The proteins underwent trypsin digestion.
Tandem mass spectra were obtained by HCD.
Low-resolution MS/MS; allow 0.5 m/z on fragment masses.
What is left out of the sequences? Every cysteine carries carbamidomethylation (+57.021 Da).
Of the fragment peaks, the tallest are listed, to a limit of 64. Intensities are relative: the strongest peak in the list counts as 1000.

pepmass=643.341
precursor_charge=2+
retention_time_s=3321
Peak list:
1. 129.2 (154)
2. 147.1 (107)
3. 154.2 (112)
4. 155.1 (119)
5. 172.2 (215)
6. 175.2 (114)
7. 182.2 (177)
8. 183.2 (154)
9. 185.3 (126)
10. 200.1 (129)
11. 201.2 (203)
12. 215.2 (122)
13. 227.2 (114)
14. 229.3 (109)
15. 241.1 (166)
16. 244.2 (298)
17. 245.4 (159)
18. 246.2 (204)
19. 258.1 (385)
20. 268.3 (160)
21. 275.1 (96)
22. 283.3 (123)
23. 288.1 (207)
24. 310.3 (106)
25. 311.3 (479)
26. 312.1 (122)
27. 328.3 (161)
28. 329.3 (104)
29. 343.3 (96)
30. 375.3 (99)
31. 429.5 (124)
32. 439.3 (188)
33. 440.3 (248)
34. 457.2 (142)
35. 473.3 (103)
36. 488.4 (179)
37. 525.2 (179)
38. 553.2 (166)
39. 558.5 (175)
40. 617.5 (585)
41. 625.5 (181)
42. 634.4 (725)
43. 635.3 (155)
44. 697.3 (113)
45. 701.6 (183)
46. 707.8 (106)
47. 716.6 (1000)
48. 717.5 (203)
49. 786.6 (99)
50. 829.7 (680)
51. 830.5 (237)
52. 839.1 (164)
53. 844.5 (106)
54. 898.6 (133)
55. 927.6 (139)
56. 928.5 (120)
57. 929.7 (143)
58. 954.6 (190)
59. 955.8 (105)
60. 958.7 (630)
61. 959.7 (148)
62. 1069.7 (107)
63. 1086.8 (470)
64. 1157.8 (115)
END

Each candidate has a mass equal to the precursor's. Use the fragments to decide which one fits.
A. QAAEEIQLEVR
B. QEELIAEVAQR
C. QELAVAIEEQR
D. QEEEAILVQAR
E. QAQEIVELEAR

Result: E, QAQEIVELEAR. Per candidate, the matched b and y ions number 4 for A, 5 for B, 4 for C, 5 for D and 13 for E.

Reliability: 99%
Explained peaks:
175.2	y1
246.2	y2
375.3	y3
488.4	y4
617.5	y5
716.6	y6
829.7	y7
958.7	y8
1086.8	y9
1157.8	y10
200.1	b2
328.3	b3
229.3	y2-NH3
182.2	b2-H2O
310.3	b3-H2O
311.3	b3-NH3
439.3	b4-H2O
440.3	b4-NH3
172.2	a2
634.4	prec-H2O^2+
717.5	y6 13C
959.7	y8 13C